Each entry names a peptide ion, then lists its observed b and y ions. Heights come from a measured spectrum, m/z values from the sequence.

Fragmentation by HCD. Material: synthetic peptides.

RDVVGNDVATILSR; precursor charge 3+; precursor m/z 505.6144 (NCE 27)
	(175.1190 3) <y1>
	(235.6397 1) <b4++>
	(244.6632 2) <y4++>
	(262.1510 7) <y2>
	(295.1870 2) <y5++>
	(321.1719 1) <b6++>
	(330.7056 1) <y6++>
	(371.2037 6) <b3>
	(375.2350 26) <y3>
	(378.6854 14) <b7++>
	(428.2196 5) <b8++>
	(463.7382 2) <b9++>
	(470.2722 22) <b4>
	(488.3191 17) <y4>
	(514.2620 2) <b10++>
	(527.2936 6) <b5>
	(589.3668 41) <y5>
	(641.3365 8) <b6>
	(660.4039 85) <y6>
	(756.3635 100) <b7>
	(759.4723 5) <y7>
	(855.4319 14) <b8>
	(926.4690 7) <b9>
	(1027.5167 3) <b10>

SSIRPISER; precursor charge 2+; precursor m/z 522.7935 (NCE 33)
	(175.0713 11) <b2>
	(175.1190 77) <y1>
	(288.1554 1) <b3>
	(301.1689 6) <y5++>
	(304.1616 3) <y2>
	(371.2163 1) <b7++>
	(379.2194 3) <y6++>
	(391.1936 6) <y3>
	(435.7614 9) <y7++>
	(444.2565 28) <b4>
	(479.2774 2) <y8++>
	(504.2776 4) <y4>
	(541.3093 1) <b5>
	(601.3304 100) <y5>
	(654.3933 15) <b6>
	(741.4254 19) <b7>
	(870.4680 38) <b8>

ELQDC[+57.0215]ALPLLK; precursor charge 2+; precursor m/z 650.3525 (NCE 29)
	(147.1128 16) <y1>
	(243.1339 9) <b2>
	(260.1969 14) <y2>
	(371.1925 5) <b3>
	(373.2809 4) <y3>
	(407.7464 3) <y7++>
	(470.3337 100) <y4>
	(486.2195 2) <b4>
	(529.2892 14) <y9++>
	(583.4178 20) <y5>
	(585.8312 4) <y10++>
	(654.4549 27) <y6>
	(717.2872 3) <b6>
	(814.4855 29) <y7>
	(830.3713 3) <b7>
	(929.5125 68) <y8>
	(1057.5710 25) <y9>